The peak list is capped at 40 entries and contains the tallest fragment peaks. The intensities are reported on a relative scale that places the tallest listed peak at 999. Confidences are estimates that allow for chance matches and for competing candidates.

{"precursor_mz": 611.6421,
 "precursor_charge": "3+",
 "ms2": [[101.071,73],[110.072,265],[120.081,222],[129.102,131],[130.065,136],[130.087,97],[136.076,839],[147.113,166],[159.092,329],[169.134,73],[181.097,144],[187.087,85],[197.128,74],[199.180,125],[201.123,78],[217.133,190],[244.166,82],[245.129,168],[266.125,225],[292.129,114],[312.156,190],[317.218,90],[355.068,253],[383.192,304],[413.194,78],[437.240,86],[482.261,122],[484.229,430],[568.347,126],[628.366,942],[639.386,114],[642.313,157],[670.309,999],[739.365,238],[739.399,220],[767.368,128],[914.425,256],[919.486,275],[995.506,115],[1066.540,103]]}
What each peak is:
- b5+, 670.309
- y6+, 628.366
- imm(Y), 136.076
- b4+, 484.229
- imm(W), 159.092
- internal-PVDA, 383.192
- y8+, 919.486
- imm(H), 110.072
- b7+, 914.425
- a6+, 739.365
- b2+, 266.125
- imm(F), 120.081
- y7-NH3+, 739.399
- internal-PVD, 312.156
- internal-PF-CO, 217.133
- internal-PF, 245.129
- y1+, 147.113
- a5+, 642.313
- y1-H2O+, 129.102
- b6+, 767.368
- internal-PVDAV, 482.261
- internal-YQ, 292.129
- y1-NH3+, 130.087
- y3+, 317.218
- b3+, 413.194
- internal-PV, 197.128
- imm(Q), 101.071
- internal-PV-CO, 169.134
Interpretation: HQFAWPFYQPVDAVK
Match probability: 0.99
Mods: none
Mass error: -0.1 ppm
Explained intensity: 84%
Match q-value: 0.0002
Protein: Bromodomain-containing protein 3a isoform X1 (brd3a, A0AC58I827)
Position in protein: 49-63
Organism: Danio rerio
Measured neutral mass: 1831.904 Da
Residues whose order the peaks leave open: H1-Q2, Y8-Q9, P10-D12, A13-V14

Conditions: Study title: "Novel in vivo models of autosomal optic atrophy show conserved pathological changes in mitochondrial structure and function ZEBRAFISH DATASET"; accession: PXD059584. The sample was sourced from Danio rerio. Recorded for this sample: material: larval heads. Protease for the digest: trypsin. These spectra were measured on Q Exactive. Charge deconvolution was applied to those fragments whose charge was readable.